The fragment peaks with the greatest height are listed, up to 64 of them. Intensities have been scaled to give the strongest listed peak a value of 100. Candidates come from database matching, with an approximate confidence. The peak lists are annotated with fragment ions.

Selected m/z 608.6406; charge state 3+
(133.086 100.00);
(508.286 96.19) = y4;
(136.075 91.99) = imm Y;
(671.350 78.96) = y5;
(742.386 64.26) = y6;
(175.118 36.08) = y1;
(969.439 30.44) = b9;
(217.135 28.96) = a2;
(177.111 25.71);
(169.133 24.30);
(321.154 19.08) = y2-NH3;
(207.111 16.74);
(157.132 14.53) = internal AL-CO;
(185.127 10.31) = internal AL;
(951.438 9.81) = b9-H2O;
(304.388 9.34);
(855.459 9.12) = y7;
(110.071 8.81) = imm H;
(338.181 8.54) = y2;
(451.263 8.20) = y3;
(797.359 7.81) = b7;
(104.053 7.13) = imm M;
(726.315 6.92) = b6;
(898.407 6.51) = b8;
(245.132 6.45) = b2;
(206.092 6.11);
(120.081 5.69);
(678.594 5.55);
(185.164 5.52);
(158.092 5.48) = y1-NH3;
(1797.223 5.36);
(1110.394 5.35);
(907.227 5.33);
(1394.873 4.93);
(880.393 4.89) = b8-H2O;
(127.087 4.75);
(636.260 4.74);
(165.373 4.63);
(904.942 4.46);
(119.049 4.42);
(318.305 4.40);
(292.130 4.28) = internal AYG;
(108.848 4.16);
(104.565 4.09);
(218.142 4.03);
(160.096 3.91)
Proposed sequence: IMNEHTATALAYGIYR
Chance of being right: 99%
PTMs: none
Theoretical neutral mass: 1822.9036 Da
Explained intensity: 68%
Observed mass: 1822.900 Da
Order taken from the database: I1-M2, N3-T6

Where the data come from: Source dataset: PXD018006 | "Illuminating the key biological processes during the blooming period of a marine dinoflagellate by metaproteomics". This sample is of Prorocentrum donghaiense origin. The sample: material: cells (field phytoplankton); setting: coastal sea, dinoflagellate bloom area; extract: tryptic peptides, high-pH reversed-phase fraction. Proteins were digested with trypsin. Instrument: Q Exactive HF; fragmentation: HCD.